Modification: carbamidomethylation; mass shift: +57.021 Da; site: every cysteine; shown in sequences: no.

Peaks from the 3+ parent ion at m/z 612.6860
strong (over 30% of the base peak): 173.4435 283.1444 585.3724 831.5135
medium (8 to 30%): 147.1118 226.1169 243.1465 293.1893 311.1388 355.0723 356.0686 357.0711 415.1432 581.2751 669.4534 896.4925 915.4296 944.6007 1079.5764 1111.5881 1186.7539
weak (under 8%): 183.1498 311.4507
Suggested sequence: FYEPINKIFVPSLLR, probability 90%
Mods: none; Elemental formula: C90H138N20O21; Bond coverage: 5 of 14; Protein match: Glycosyltransferase, group 1 family protein (HMPREF0397_1952, D5RFG7); Measured neutral mass: 1835.036 Da
Marked peaks: 283.1444 (a2); 585.3724 (y5); 831.5135 (y7); 944.6007 (y8); 311.1388 (b2); 1186.7539 (y10); 293.1893 (y5^2); 243.1465 (internal-NK)

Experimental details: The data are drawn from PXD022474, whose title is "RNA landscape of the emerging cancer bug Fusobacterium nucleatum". The sample was taken from Fusobacterium nucleatum subsp. nucleatum ATCC 23726. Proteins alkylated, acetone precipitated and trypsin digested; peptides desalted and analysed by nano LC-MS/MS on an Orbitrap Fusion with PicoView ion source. Experimental condition: strain: ATCC 23726. Proteins were subjected to digestion with trypsin. Tandem mass spectra were obtained on Orbitrap Fusion by means of HCD fragmentation.